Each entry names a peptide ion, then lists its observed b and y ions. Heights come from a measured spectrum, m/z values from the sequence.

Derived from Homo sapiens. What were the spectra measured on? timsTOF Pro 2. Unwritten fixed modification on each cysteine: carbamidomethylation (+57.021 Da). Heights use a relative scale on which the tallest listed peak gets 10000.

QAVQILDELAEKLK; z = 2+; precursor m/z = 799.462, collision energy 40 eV
<pre>
* 260.197 -> 6616 y2
* 299.171 -> 1692 b3
* 388.292 -> 6309 y3
* 427.230 -> 10000 b4
* 517.334 -> 1846 y4
* 540.314 -> 3384 b5
* 588.372 -> 3384 y5
* 701.456 -> 3230 y6
* 768.425 -> 1692 b7
* 830.498 -> 5078 y7
* 1058.609 -> 4768 y9
* 1171.693 -> 7539 y10
* 1299.752 -> 3999 y11
* 1338.726 -> 4768 b12
* 1398.820 -> 3538 y12
* 1469.857 -> 1538 y13
</pre>

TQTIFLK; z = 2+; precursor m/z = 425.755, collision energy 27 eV
<pre>
* 260.197 -> 3333 y2
* 331.161 -> 3333 b3
* 407.265 -> 10000 y3
* 520.349 -> 5200 y4
* 621.397 -> 7998 y5
* 749.456 -> 7466 y6
</pre>

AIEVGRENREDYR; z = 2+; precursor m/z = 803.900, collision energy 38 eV
<pre>
* 338.182 -> 10000 y2
* 453.209 -> 5869 y3
* 582.252 -> 4495 y4
* 626.362 -> 5137 b6
* 1025.549 -> 1193 b9
* 1154.591 -> 1926 b10
* 1269.618 -> 2385 b11
* 1432.682 -> 1009 b12
</pre>

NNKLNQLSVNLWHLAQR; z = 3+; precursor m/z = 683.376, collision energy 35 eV
<pre>
* 229.093 -> 4380 b2
* 303.178 -> 952 y2
* 312.682 -> 2476 y5^2
* 356.690 -> 5620 b6^2
* 357.188 -> 4285 b3
* 374.215 -> 1238 y3
* 405.722 -> 6191 y6^2
* 413.233 -> 4380 b7^2
* 456.749 -> 2190 b8^2
* 462.264 -> 6094 y7^2
* 470.272 -> 8667 b4
* 487.299 -> 9141 y4
* 519.286 -> 4856 y8^2
* 563.304 -> 4285 b10^2
* 568.820 -> 5522 y9^2
* 612.336 -> 5430 y10^2
* 624.358 -> 10000 y5
* 668.878 -> 6382 y11^2
* 712.374 -> 2666 b6
* 781.415 -> 3523 b13^2
* 789.929 -> 2000 y13^2
* 810.437 -> 6284 y6
* 825.458 -> 2571 b7
* 837.957 -> 2095 b14^2
* 910.518 -> 4761 y15^2
* 912.490 -> 3999 b8
* 923.521 -> 2190 y7
* 1037.564 -> 3904 y8
* 1125.601 -> 3333 b10
* 1136.632 -> 3999 y9
* 1223.664 -> 1904 y10
* 1238.685 -> 952 b11
* 1336.748 -> 952 y11
* 1464.807 -> 2476 y12
</pre>